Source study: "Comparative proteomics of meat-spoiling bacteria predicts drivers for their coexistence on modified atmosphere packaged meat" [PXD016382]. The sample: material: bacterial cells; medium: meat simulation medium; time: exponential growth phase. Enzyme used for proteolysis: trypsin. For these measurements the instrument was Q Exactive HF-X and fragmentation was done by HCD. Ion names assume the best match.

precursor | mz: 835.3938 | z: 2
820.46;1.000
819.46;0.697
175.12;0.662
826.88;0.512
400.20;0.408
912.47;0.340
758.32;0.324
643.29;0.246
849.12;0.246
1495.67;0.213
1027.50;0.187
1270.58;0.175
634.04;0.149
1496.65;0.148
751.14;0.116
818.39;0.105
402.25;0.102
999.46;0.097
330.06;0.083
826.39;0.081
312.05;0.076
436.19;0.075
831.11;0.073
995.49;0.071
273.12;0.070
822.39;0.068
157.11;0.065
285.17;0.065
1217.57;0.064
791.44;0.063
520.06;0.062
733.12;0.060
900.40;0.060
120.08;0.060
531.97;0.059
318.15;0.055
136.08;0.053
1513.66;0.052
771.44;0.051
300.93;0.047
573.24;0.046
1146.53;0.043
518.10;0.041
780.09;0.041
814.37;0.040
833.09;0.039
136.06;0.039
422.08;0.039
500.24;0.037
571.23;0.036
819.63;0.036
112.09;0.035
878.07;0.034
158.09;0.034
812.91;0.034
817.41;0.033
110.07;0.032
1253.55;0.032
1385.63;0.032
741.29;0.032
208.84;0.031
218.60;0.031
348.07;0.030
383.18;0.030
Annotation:
- y1, 175.12
- y8, 912.47
- y9, 1027.50
- y11, 1270.58
- y12, 1385.63
- y13, 1513.66
- b2, 285.17
- b3, 400.20
- b5, 643.29
- b6, 758.32
- b8, 900.40
- b9, 999.46
- b9 2+, 500.24
- b10, 1146.53
- b11, 1217.57
- b13, 1495.67
- y1-H2O, 157.11
- y1-NH3, 158.09
- y2-NH3, 273.12
- y3-NH3, 436.19
- y13-NH3, 1496.65
- b3-NH3, 383.18
- b6-NH3, 741.29
- p-H2O 2+, 826.39
- p-NH3 2+, 826.88
- imm. R-NH3, 112.09
- imm. F, 120.08
- imm. Y, 136.08
Candidates:
* RQDQDDAAVFAYDR (near certain)
PTMs: none; Molecular formula: C70H104N22O26; Precursor error: +14.3 ppm; Intensity explained: 53%; Cleavages seen: 10 of 13; Protein match: Alpha,alpha-phosphotrehalase (treC, A0A1D2LT62); Measured neutral mass: 1668.773 Da; Residues the ladder does not order: Q4-D5, Y12-D13